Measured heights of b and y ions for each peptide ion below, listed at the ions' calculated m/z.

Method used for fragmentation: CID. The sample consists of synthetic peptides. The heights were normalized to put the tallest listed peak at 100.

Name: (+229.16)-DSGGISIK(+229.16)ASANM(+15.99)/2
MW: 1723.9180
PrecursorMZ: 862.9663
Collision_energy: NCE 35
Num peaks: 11
345.1971 17 b1
608.8687 25 b8 2+
644.3873 25 b9 2+
659.3562 17 b5
687.9033 25 b10 2+
723.4219 33 b11 2+
746.3882 17 b6
780.4433 100 b12 2+
1066.5764 8 y8
1216.7301 8 b8
1380.7355 17 y12

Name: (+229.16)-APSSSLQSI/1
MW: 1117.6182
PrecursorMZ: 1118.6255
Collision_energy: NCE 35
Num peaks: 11
398.2601 1 b2
460.2766 1 y4
485.2921 5 b3
547.3086 3 y5
572.3242 8 b4
634.3406 1 y6
659.3562 19 b5
772.4402 26 b6
818.4254 100 y8
900.4988 55 b7
987.5308 43 b8

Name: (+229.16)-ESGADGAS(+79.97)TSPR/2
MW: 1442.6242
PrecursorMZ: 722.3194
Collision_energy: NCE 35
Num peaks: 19
272.1717 5 y2
359.2037 6 y3
378.1578 2 y7 2+
446.2448 2 b2
460.2514 8 y4
499.7006 5 y10 2+
503.2663 4 b3
574.3034 4 b4
627.2498 9 y5
689.3303 100 b5
698.2869 12 y6
746.3518 1 b6
755.3083 14 y7
817.3889 2 b7
870.3353 2 y8
941.3724 1 y9
984.3873 1 b8
1172.4670 4 b10
1269.5198 3 b11

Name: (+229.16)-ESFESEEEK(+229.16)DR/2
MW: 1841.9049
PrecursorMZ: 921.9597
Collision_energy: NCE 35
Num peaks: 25
290.1459 1 y2
359.2128 17 b1
446.2448 10 b2
517.7694 1 y6 2+
561.2855 5 y7 2+
593.3132 9 b3
625.8068 2 y8 2+
647.4038 28 y3
722.3558 47 b4
742.8569 44 y10 2+
776.4464 28 y4
777.3904 8 b9 2+
809.3879 16 b5
834.9039 99 b10 2+
905.4890 31 y5
938.4305 19 b6
1034.5316 4 y6
1067.4730 24 b7
1121.5636 41 y7
1196.5156 26 b8
1250.6062 10 y8
1397.6746 8 y9
1484.7067 23 y10
1553.7736 3 b9
1668.8005 100 b10

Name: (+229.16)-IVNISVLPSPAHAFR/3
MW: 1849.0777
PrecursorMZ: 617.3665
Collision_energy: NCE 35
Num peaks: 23
265.6453 1 y4 2+
322.1874 1 y2
343.2543 2 b1
349.6903 9 y6 2+
393.2245 4 y3
441.7327 22 y8 2+
442.3227 15 b2
498.2747 18 y9 2+
530.2834 3 y4
547.8089 4 y10 2+
556.3656 9 b3
591.3250 5 y11 2+
601.3205 13 y5
669.4497 6 b4
698.3733 13 y6
756.4817 11 b5
764.9561 2 b13 2+
785.4053 8 y7
838.4903 7 b14 2+
855.5501 42 b6
882.4581 100 y8
968.6342 24 b7
995.5421 5 y9

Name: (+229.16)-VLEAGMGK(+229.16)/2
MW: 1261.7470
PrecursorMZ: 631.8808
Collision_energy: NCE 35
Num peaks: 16
329.2386 66 b1
346.7018 1 y5 2+
376.2757 27 y1
433.2972 36 y2
442.3227 43 b2
467.7651 1 y7 2+
564.3377 20 y3
571.3653 91 b3
621.3591 61 y4
642.4024 25 b4
692.3962 91 y5
699.4238 23 b5
821.4388 53 y6
830.4644 20 b6
887.4858 13 b7
934.5229 100 y7

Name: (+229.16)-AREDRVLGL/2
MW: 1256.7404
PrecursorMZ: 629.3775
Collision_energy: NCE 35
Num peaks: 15
301.2073 3 b1
302.2074 3 y3
351.1926 8 b4 2+
401.2758 1 y4
429.2432 21 b5 2+
457.3084 14 b2
479.2774 10 y8 2+
535.3194 10 b7 2+
557.3770 79 y5
563.8301 100 b8 2+
586.3510 25 b3
672.4039 36 y6
701.3780 69 b4
801.4465 9 y7
957.5476 2 y8

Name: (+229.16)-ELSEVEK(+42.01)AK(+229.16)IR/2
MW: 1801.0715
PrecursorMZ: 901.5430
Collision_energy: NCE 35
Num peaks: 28
288.2030 4 y2
359.2128 66 b1
443.8054 22 y5 2+
472.2969 44 b2
508.3267 2 y6 2+
543.7977 29 b7 2+
557.8609 19 y7 2+
559.3289 36 b3
622.3822 5 y8 2+
645.4609 30 y3
665.8983 11 y9 2+
688.3715 97 b4
716.4980 37 y4
722.4402 37 y10 2+
757.9451 73 b9 2+
787.4399 94 b5
814.4872 83 b10 2+
886.6036 100 y5
916.4825 63 b6
1015.6461 87 y6
1086.5880 33 b7
1114.7146 91 y7
1157.6251 30 b8
1243.7572 33 y8
1330.7892 67 y9
1443.8733 54 y10
1514.8831 18 b9
1627.9670 46 b10

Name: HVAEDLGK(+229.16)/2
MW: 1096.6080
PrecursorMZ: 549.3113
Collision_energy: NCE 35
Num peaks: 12
237.1346 42 b2
308.1717 3 b3
376.2757 11 y1
433.2972 38 y2
437.2143 9 b4
480.7818 3 y7 2+
661.4082 17 y4
665.3253 19 b6
722.3468 4 b7
790.4508 17 y5
861.4879 100 y6
960.5563 7 y7